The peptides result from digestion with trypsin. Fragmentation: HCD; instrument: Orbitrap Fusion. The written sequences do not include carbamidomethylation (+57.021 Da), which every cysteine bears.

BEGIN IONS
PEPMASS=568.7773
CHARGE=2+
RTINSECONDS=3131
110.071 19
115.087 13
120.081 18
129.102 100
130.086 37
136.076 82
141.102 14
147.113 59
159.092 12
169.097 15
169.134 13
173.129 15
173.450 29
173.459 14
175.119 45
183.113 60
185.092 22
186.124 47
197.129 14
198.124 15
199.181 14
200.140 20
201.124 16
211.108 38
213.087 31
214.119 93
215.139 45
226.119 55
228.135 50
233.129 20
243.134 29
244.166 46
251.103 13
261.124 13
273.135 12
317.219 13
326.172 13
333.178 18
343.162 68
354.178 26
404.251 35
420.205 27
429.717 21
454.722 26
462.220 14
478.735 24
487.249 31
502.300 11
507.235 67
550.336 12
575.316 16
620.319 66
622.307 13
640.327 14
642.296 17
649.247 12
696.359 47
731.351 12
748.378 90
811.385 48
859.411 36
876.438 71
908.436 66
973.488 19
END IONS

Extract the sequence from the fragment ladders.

Charge 2+ and m/z 568.7773 put the neutral mass of the precursor at 1135.540 Da.

y series, C-terminal residue first, counted from water plus a proton (19.018):
y1 175.119: +156.101 = R
y 420.205: +245.086 = perhaps M + N (order unknown)
y 507.235: +87.030 = S
y 620.319: +113.084 = L/I
y 748.378: +128.059 = Q
y 876.438: +128.060 = Q
y 973.488: +97.050 = P
Interval from the last y ion to the full peptide (MH+): 163.06 = Y

Reading, N- to C-terminus: YPQQLS<gap 245.086>R (unresolved stretches are given as masses). L is written for L/I.

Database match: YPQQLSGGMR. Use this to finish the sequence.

- GGM: calculated 245.083, observed 245.086
The peptide's calculated mass is 1135.544 Da.

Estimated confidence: almost certain, 99%
What each peak is:
- 175.119: y1
- 420.205: y4
- 507.235: y5
- 620.319: y6
- 748.378: y7
- 876.438: y8
- 973.488: y9
- 487.249: y9^2
- 261.124: b2
- 731.351: y7-17
- 859.411: y8-17
- 429.717: y8-18^2
- 478.735: y9-17^2
- 233.129: a2
- 354.178: int. PQQ
- 136.076: Y immonium
Likely also present: LNPDYESGIK (2+), giving y1 147.113, b2 228.135, y3 317.219, y4 404.251, y6 696.359, y7 811.385, y8 908.436